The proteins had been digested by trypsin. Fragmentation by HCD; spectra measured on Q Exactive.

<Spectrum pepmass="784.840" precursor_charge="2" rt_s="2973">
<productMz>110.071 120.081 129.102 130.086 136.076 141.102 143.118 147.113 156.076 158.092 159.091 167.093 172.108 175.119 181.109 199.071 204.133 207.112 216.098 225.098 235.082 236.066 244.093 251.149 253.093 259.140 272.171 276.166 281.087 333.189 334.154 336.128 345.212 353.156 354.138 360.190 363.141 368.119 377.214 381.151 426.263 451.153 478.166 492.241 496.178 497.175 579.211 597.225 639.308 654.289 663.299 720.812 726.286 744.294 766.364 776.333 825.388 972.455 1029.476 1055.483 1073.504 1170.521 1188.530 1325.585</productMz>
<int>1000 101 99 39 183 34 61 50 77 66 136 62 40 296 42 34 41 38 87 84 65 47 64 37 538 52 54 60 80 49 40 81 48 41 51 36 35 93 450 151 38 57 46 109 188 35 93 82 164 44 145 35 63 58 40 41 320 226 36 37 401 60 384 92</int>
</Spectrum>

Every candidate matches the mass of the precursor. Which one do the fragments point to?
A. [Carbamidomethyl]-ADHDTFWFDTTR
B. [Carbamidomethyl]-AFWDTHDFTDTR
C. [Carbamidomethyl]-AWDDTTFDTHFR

Candidate A: [Carbamidomethyl]-ADHDTFWFDTTR.

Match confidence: 0.90
Marked peaks: 175.119 -> y1 +R; 276.166 -> y2 +T; 377.214 -> y3 +T; 492.241 -> y4 +D; 639.308 -> y5 +F; 825.388 -> y6 +W; 972.455 -> y7 +F; 1073.504 -> y8 +T; 1188.530 -> y9 +D; 1325.585 -> y10 +H; 663.299 -> y10^2; 720.812 -> y11^2 +D; 244.093 -> b2 +[Carbamidomethyl]-AD; 381.151 -> b3 +H; 496.178 -> b4 +D; 597.225 -> b5 +T; 744.294 -> b6 +F; 158.092 -> y1-NH3; 259.140 -> y2-NH3; 360.190 -> y3-NH3; 1170.521 -> y9-H2O; 654.289 -> y10-H2O^2; 363.141 -> b3-H2O; 478.166 -> b4-H2O; 579.211 -> b5-H2O; 726.286 -> b6-H2O; 216.098 -> a2; 353.156 -> a3; 776.333 -> precursor-NH3^2; 225.098 -> DH-CO internal; 253.093 -> DH internal; 334.154 -> FW internal; 336.128 -> HDT-H2O internal; 354.138 -> HDT internal; 368.119 -> DHD internal; 110.071 -> H immonium; 120.081 -> F immonium; 159.091 -> W immonium